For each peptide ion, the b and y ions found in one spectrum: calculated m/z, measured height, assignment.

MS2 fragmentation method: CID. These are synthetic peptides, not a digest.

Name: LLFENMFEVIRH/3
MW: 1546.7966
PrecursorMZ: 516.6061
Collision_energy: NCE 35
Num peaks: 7
227.1754 6 b_2
503.2864 3 b_4
587.7873 5 y_9(2+)
653.3729 2 y_5
661.3215 100 y_10(2+)
696.8708 1 b_11(2+)
717.8635 9 y_11(2+)

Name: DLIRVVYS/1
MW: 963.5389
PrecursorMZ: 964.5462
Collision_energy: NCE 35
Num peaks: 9
342.2024 2 b_3
467.2500 2 y_4
498.3035 12 b_4
597.3719 4 b_5
623.3511 3 y_5
696.4403 8 b_6
736.4352 4 y_6
849.5193 100 y_7
859.5036 42 b_7

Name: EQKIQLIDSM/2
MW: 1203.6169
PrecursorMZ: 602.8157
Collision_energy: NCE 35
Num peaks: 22
237.0903 29 y_2
258.1085 6 b_2
352.1173 100 y_3
370.7187 6 b_6(2+)
386.2034 6 b_3
427.2607 29 b_7(2+)
465.2014 43 y_4
474.2652 17 y_8(2+)
484.7742 14 b_8(2+)
499.2875 23 b_4
528.2902 46 b_9(2+)
538.2944 40 y_9(2+)
578.2854 80 y_5
627.3461 20 b_5
706.3440 43 y_6
740.4301 23 b_6
819.4280 26 y_7
853.5142 71 b_7
947.5230 20 y_8
968.5411 20 b_8
1055.5731 3 b_9
1075.5817 3 y_9

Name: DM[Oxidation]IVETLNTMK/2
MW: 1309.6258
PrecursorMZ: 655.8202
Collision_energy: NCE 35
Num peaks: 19
263.0696 37 b_2
278.1533 2 y_2
376.1537 46 b_3
379.2010 7 y_3
475.2221 36 b_4
493.2439 27 y_4
524.7890 2 y_9(2+)
598.3067 6 y_10(2+)
604.2647 19 b_5
606.3279 21 y_5
705.3124 7 b_6
707.3756 28 y_6
818.3964 16 b_7
836.4182 100 y_7
932.4393 7 b_8
935.4866 94 y_8
1033.4871 5 b_9
1048.5707 60 y_9
1164.5275 5 b_10

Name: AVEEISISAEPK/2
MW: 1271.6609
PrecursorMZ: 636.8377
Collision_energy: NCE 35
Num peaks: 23
244.1656 39 y_2
300.1554 6 b_3
366.2003 1 y_7(2+)
373.2082 33 y_3
422.7424 4 y_8(2+)
429.1980 22 b_4
444.2453 31 y_4
487.2637 3 y_9(2+)
531.2773 77 y_5
542.2820 60 b_5
551.7850 38 y_10(2+)
601.3192 13 y_11(2+)
629.3141 6 b_6
644.3614 26 y_6
731.3934 100 y_7
742.3981 14 b_7
829.4302 17 b_8
844.4775 40 y_8
900.4673 19 b_9
973.5201 22 y_9
1029.5099 53 b_10
1102.5626 28 y_10
1126.5626 6 b_11